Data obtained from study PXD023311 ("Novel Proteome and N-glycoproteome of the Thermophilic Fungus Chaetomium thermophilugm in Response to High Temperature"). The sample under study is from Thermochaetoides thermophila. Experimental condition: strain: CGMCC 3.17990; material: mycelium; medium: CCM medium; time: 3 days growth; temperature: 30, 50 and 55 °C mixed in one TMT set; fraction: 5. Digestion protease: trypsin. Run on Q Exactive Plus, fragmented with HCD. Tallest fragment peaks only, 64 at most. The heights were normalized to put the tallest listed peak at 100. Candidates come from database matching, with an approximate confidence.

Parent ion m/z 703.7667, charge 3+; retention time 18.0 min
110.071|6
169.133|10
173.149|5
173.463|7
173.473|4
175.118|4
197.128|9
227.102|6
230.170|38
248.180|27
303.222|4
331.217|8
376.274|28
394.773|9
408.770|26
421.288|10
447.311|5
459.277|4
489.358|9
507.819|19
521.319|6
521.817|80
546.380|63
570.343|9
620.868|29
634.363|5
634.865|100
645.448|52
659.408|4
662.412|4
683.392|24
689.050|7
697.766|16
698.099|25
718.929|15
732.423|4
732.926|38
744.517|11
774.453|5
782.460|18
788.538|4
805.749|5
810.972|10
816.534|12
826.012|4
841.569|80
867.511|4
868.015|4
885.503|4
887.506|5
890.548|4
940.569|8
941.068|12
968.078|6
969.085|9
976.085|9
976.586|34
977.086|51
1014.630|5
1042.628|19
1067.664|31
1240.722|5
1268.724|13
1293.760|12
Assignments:
- 169.133: internal-PV-CO
- 197.128: internal-PV
- 227.102: internal-PE
- 230.170: cleaved tag
- 303.222: a1
- 331.217: b1
- 376.274: y1
- 408.770: b3^2
- 421.288: y6^2
- 459.277: b2
- 489.358: y2
- 521.817: b5^2
- 546.380: y3
- 570.343: b6^2
- 634.865: b7^2
- 645.448: y4
- 683.392: b8^2
- 697.766: precursor-H2O^3
- 698.099: precursor-H2O^3 M+1
- 732.926: b9^2
- 744.517: y5
- 782.460: b10^2
- 788.538: a3
- 810.972: b11^2
- 816.534: b3
- 826.012: y11^2
- 841.569: y6
- 867.511: b12^2
- 868.015: b12^2 M+1
- 1014.630: a5
- 1042.628: b5
- 1067.664: y8
- 1240.722: a7
- 1268.724: b7
- 1293.760: y10
Proposed peptides:
1. [+229.1629]-TQK[+229.1629]PEPEPVVGLK[+229.1629] 0.99
Modifications: a TMT 6/10/11-plex tag on the N-terminus, a TMT 6/10/11-plex tag on K3 and a TMT 6/10/11-plex tag on K13 | Calculated mass: 2108.2814 Da | Mass error: -1.5 ppm | Observed mass: 2108.278 Da